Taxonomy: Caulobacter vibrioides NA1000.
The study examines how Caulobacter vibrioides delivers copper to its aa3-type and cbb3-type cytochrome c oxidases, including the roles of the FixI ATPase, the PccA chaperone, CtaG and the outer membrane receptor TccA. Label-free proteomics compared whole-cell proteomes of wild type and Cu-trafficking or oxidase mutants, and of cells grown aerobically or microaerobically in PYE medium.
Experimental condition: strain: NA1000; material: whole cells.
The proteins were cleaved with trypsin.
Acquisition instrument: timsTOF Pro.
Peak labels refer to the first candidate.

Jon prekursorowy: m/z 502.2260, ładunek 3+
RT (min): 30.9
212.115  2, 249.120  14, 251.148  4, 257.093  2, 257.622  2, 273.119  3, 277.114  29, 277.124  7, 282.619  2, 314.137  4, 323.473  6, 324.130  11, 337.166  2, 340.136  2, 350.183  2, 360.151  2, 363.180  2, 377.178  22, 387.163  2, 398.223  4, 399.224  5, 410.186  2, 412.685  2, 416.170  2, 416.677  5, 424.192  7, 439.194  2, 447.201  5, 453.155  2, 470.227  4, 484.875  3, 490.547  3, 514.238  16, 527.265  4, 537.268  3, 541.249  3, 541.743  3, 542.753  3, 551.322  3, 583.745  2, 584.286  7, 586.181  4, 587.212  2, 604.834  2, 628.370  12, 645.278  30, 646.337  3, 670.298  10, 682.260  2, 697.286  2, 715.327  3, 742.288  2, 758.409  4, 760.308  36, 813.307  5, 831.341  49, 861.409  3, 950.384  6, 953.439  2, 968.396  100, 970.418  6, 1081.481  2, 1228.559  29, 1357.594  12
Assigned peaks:
249.120  a2
251.148  internal LH
257.622  y4^2+
273.119  y2-17
277.114  b2
314.137  y5-18^2+
324.130  internal HAD
360.151  y3-17
377.178  y3
410.186  y10^3+
416.170  y7^2+
424.192  b3
514.238  y4
527.265  internal EFLH
537.268  b4
541.249  y9^2+
645.278  y5
670.298  y11-18^2+
742.288  y6-18
760.308  y6
831.341  y7
950.384  y8-18
968.396  y8
1081.481  y9
1228.559  y10
1357.594  y11
Sequence: FEFLHADMHSDR (0.99)
Mods: none | Precursor mass error: -0.2 ppm | Matched intensity: 76% | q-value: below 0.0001 | Measured neutral mass: 1503.656 Da | Order not fixed by the main ion series: S10-R12